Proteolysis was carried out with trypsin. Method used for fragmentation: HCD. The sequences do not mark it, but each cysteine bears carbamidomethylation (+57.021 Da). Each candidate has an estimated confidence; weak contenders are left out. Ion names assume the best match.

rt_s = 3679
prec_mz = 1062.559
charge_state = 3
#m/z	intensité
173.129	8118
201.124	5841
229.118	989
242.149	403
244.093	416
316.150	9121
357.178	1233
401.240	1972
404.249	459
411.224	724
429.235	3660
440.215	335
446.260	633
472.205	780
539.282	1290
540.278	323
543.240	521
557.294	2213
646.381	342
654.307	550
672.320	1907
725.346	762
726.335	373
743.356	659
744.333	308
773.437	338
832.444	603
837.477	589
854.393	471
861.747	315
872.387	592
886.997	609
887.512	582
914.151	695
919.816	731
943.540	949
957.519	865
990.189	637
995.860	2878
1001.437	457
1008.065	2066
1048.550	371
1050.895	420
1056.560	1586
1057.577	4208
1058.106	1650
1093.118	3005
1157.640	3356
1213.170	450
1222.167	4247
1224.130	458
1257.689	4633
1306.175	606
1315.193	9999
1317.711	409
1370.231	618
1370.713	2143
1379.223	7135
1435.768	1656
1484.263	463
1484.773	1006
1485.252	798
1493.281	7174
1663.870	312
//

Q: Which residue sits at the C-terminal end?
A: Lysine, written K.

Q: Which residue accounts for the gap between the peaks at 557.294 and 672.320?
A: gap=115.026; residue=aspartate (D); residue mass=115.027

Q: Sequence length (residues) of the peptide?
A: Residues: 27.

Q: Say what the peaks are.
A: [(404.249, "y3 +KEK"), (646.381, "y5 +LE"), (773.437, "y12++"), (837.477, "y13++ +Q"), (886.997, "y14++ +V"), (943.540, "y15++ +L"), (1008.065, "y16++ +E"), (1093.118, "y18++ +AV"), (1157.640, "y19++ +E"), (1222.167, "y20++ +E"), (1257.689, "y21++ +A"), (1315.193, "y22++ +D"), (1379.223, "y23++ +Q"), (1435.768, "y24++ +L"), (1493.281, "y25++ +D"), (995.860, "y25+++"), (201.124, "b2 +TV"), (316.150, "b3 +D"), (429.235, "b4 +L"), (557.294, "b5 +Q"), (672.320, "b6 +D"), (743.356, "b7 +A"), (1001.437, "b9 +EE"), (1213.170, "y20-H2O++"), (1306.175, "y22-H2O++"), (1370.231, "y23-H2O++"), (1370.713, "y23-NH3++"), (1484.263, "y25-H2O++"), (1484.773, "y25-NH3++"), (411.224, "b4-H2O"), (539.282, "b5-H2O"), (654.307, "b6-H2O"), (725.346, "b7-H2O"), (726.335, "b7-NH3"), (854.393, "b8-H2O"), (173.129, "a2"), (401.240, "a4"), (1056.560, "parent-H2O+++"), (229.118, "internal DL"), (242.149, "internal LQ"), (244.093, "internal QD"), (357.178, "internal DLQ"), (472.205, "internal DLQD")]

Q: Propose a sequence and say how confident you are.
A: TVDLQDAEEAVELVQYAYFKKVLEKEK (confidence 99%)